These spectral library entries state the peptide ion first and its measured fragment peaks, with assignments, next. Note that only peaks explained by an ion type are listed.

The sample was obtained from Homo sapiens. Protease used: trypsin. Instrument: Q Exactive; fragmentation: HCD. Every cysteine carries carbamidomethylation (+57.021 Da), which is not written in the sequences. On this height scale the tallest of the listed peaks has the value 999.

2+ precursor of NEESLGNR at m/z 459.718
346.184 999 (y3)
546.300 963 (y5)
86.097 806 (imm L/I)
216.098 785 (a2)
675.343 743 (y6)
102.055 612 (imm E)
244.093 581 (b2)
87.056 450 (a1)
199.072 450 (int. ES-H2O)
175.119 434 (y1)
226.082 384 (b2-H2O)
329.157 209 (y3-NH3)
84.045 198 (imm E-H2O)
657.330 193 (y6-H2O)
227.066 158 (b2-NH3)
373.135 142 (b3)
217.081 104 (int. ES)
289.162 87 (y2)
356.106 80 (b3-NH3)
ID confidence: 99%

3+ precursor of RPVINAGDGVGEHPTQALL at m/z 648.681
850.429 999 (b17²⁺)
814.911 758 (b16²⁺)
805.908 414 (b16-H2O²⁺)
1302.657 361 (b13)
880.465 330 (b9)
651.831 305 (b13²⁺)
823.445 273 (b8)
1165.597 267 (b12)
245.186 234 (y2)
398.204 212 (int. PTQA)
750.884 187 (b15²⁺)
841.423 168 (b17-H2O²⁺)
741.877 150 (b15-H2O²⁺)
327.166 137 (int. PTQ)
227.175 119 (y2-H2O)
580.358 117 (b5)
309.156 84 (int. PTQ-H2O)
906.978 83 (b18²⁺)
440.734 76 (b9²⁺)
ID confidence: 99%